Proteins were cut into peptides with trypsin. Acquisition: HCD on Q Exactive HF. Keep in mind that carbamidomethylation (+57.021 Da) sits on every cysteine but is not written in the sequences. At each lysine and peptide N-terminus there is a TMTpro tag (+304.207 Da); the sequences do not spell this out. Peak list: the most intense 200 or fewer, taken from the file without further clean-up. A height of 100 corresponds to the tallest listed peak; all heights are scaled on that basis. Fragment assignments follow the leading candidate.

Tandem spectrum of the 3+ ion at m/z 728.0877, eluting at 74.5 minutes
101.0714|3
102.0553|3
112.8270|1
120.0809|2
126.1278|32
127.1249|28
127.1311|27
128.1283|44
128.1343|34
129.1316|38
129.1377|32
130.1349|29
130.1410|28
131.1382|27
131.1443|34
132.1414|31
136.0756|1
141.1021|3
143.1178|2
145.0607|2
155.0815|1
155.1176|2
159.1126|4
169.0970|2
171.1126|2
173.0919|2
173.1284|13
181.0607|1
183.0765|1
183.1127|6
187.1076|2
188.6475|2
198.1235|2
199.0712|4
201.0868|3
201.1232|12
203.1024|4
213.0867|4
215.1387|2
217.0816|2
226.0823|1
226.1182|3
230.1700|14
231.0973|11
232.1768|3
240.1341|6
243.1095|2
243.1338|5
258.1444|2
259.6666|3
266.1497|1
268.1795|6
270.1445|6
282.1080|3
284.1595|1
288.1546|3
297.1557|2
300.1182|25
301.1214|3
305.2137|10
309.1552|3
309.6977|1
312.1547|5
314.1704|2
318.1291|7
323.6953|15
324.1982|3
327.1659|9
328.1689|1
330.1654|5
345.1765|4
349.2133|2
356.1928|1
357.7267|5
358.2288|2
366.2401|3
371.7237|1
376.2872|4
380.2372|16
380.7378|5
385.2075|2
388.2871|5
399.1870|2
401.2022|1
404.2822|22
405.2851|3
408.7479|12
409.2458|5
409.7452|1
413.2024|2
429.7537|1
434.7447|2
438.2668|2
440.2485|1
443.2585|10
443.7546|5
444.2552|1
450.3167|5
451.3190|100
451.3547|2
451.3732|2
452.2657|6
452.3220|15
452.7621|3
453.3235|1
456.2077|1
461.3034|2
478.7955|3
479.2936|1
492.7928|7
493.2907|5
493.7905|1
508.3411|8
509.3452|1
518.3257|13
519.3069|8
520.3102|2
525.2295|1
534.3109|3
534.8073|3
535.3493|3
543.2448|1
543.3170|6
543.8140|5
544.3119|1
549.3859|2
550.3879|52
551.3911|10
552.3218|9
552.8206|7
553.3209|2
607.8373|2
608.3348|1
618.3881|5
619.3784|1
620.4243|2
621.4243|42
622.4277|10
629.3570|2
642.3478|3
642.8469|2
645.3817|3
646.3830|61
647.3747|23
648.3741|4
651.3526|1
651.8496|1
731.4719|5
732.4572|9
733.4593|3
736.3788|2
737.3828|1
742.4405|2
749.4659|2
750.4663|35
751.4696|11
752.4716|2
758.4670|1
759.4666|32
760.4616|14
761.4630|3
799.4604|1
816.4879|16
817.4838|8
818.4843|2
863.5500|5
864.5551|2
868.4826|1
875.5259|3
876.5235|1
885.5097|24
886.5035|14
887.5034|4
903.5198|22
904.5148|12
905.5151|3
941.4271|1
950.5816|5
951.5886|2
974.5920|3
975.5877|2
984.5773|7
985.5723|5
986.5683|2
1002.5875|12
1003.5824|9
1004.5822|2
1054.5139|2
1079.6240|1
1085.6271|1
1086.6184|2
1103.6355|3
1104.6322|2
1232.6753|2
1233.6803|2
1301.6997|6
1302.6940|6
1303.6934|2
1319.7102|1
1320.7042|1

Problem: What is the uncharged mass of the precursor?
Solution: Taking the proton mass 1.00728 off the m/z and then multiplying by 3 gives 2181.241 Da.

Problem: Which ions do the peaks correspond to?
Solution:
mz,ion
451.3190,y1
550.3879,y2
621.4243,y3
750.4663,y4
863.5500,y5
950.5816,y6
1079.6240,y7
404.2822,b1
518.3257,b2
646.3830,b3
759.4666,b4
816.4879,b5
903.5198,b6
1002.5875,b7
1103.6355,b8
1232.6753,b9
1319.7102,b10
732.4572,y4-H2O
629.3570,b3-NH3
742.4405,b4-NH3
799.4604,b5-NH3
885.5097,b6-H2O
984.5773,b7-H2O
1085.6271,b8-H2O
1086.6184,b8-NH3
1301.6997,b10-H2O
376.2872,a1
618.3881,a3
731.4719,a4
875.5259,a6
974.5920,a7
143.1178,internal IG-CO
145.0607,internal GS
159.1126,internal SV-CO
169.0970,internal SV-H2O
171.1126,internal IG
173.0919,internal EA-CO
173.1284,internal VT-CO
183.0765,internal EA-H2O
183.1127,internal VT-H2O
187.1076,internal SV
199.0712,internal ES-H2O
201.0868,internal EA
201.1232,internal VT
203.1024,internal TE-CO
213.0867,internal TE-H2O
215.1387,internal IE-CO
217.0816,internal ES
231.0973,internal TE
240.1341,internal IGS-H2O
243.1095,internal NQ
243.1338,internal IE
258.1444,internal IGS
270.1445,internal SVT-H2O
288.1546,internal SVT
300.1182,internal TES-H2O
312.1547,internal VTE-H2O
314.1704,internal IEA
318.1291,internal TES
330.1654,internal VTE
345.1765,internal GSVT
356.1928,internal NQI
401.2022,internal SIEA
101.0714,imm(Q)
102.0553,imm(E)
305.2137,cleaved tag
126.1278,tag reporter
127.1249,tag reporter
127.1311,tag reporter
128.1283,tag reporter
128.1343,tag reporter
129.1316,tag reporter
129.1377,tag reporter
130.1349,tag reporter
130.1410,tag reporter
131.1382,tag reporter
131.1443,tag reporter
132.1414,tag reporter
301.1214,internal TES-H2O iso1
405.2851,b1 iso1
551.3911,y2 iso1
622.4277,y3 iso1
733.4593,y4-H2O iso1
751.4696,y4 iso1
752.4716,y4 iso2
817.4838,b5 iso1
818.4843,b5 iso2
864.5551,y5 iso1
876.5235,a6 iso1
951.5886,y6 iso1
975.5877,a7 iso1
985.5723,b7-H2O iso1
986.5683,b7-H2O iso2
1003.5824,b7 iso1
1004.5822,b7 iso2
1104.6322,b8 iso1
1233.6803,b9 iso1
1302.6940,b10-H2O iso1
1303.6934,b10-H2O iso2
1320.7042,b10 iso1

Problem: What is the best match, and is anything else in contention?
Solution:
1) VNQIGSVTESIEAVK 99%

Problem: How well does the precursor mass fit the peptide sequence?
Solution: A theoretical m/z of 728.0907 puts the error at -4.1 ppm.